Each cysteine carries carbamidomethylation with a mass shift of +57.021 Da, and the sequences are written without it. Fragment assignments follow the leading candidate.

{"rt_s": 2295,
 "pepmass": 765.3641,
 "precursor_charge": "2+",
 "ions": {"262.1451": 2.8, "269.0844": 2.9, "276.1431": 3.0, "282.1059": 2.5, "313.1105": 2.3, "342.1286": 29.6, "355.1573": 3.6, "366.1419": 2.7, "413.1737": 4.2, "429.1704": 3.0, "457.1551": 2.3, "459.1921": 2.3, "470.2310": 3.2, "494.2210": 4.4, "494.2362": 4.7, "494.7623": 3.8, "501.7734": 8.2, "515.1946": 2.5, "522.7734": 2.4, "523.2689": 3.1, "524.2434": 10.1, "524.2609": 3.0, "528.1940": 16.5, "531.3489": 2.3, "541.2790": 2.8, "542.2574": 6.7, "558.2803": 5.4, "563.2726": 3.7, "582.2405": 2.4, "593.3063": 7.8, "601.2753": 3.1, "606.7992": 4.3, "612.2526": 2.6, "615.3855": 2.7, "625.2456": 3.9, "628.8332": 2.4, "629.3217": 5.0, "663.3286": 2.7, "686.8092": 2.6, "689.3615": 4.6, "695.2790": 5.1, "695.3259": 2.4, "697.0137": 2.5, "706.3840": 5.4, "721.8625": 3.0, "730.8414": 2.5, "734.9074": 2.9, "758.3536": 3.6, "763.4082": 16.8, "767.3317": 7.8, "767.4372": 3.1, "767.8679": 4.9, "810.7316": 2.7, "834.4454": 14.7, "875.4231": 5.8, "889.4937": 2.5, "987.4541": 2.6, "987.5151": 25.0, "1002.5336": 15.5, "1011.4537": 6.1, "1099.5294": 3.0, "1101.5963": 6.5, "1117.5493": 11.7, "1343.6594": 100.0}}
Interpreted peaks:
494.2362 y4
593.3063 y5 +V
706.3840 y6 +L
763.4082 y7 +G
834.4454 y8 +A
1002.5336 y10 +PA
501.7734 y10²⁺
1117.5493 y11 +D
1343.6594 y13 +PE
413.1737 b4
528.1940 b5 +D
625.2456 b6 +P
767.3317 b8 +AA
689.3615 y6-NH3
663.3286 y13-H2O²⁺
342.1286 int(DPE)
457.1551 int(DPED)
Ranked matches: {"ADPEDPAAGLVFDGR": "99%"}
Modifications: none; Chemical formula: C66H100N18O24; Calculated monoisotopic mass: 1528.7158 Da; Error: -1.4 ppm; Intensity explained: 58%; Bonds covered: 9 of 14; Source protein: Feruloyl-CoA synthetase (CCNA_00395, A0A0H3C4G9); Taxon: Caulobacter vibrioides; Termini: one end was not made by the enzyme; Order not fixed by the main ion series: A1-D2, P3-E4, F12-R15

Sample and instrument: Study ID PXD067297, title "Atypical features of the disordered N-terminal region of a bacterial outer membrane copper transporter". The sample derives from Caulobacter vibrioides NA1000. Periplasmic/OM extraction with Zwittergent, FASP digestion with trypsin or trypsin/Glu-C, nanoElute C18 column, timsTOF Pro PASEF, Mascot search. Recorded for this sample: strain: NA1000; medium: PYE. The enzyme used for digestion was trypsin. The mass spectrometer was timsTOF Pro.